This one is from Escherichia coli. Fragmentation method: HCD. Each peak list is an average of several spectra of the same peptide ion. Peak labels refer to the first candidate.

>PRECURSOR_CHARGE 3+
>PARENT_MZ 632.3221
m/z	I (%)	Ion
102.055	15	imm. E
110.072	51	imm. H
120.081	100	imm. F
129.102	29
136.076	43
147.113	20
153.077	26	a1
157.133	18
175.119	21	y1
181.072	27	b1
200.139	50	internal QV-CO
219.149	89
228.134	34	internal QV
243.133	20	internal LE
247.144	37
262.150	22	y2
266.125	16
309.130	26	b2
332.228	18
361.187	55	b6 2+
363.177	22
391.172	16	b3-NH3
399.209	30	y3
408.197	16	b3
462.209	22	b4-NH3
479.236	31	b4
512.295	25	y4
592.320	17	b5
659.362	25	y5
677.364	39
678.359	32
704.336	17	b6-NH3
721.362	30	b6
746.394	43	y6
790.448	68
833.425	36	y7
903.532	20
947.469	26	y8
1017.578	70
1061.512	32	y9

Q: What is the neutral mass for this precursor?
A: 1893.944 Da, found by subtracting 1.00728 from the m/z and multiplying the difference by 3.

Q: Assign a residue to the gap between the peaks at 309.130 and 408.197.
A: They sit 99.067 apart, and that matches valine (V) (residue mass 99.068).

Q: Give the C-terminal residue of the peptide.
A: Arginine, written R.

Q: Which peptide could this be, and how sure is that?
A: (+43.01)-HQVALEINNSSFLHSR [99%]